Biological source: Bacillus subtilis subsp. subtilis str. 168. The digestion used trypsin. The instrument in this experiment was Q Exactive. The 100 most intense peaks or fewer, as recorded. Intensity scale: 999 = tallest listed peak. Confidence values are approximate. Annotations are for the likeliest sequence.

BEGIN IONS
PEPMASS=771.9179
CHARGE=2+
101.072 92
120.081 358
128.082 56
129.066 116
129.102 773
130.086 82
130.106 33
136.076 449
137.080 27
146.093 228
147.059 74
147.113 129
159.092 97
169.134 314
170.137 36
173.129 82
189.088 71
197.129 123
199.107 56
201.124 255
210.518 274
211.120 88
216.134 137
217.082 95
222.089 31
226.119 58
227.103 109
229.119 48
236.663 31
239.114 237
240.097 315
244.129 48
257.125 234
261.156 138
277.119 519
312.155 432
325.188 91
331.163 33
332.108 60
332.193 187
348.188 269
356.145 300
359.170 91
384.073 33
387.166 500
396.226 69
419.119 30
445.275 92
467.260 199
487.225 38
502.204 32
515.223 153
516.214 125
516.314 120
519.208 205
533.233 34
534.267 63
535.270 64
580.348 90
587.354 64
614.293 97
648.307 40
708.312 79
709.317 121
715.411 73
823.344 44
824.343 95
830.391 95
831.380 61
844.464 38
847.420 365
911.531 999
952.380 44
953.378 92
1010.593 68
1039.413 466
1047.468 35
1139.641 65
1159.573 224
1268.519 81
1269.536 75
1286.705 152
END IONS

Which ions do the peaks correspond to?
147.11: y1+; 332.19: y3+; 445.28: y4+; 516.31: y5+; 587.35: y6+; 715.41: y7+; 911.53: y9+; 1010.59: y10+; 1139.64: y11+; 1286.71: y12+; 257.13: b2+; 533.23: b4+; 129.10: y1-H2O+; 130.09: y1-NH3+; 239.11: b2-H2O+; 240.10: b2-NH3+; 387.17: b3-NH3+; 515.22: b4-H2O+; 516.21: b4-NH3+; 614.29: b5-H2O+; 101.07: a1+; 325.19: int. PVQ; 396.23: int. PVQA; 467.26: int. PVQAA; 580.35: int. PVQAAI; 120.08: F immonium; 130.11: y1-H2O+ isotope

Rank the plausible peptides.
QQFEVPVQAAIGQK
Est. probability: 99%
Other possibilities: none close

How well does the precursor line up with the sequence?
+0.7 ppm, based on a calculated m/z of 771.9174.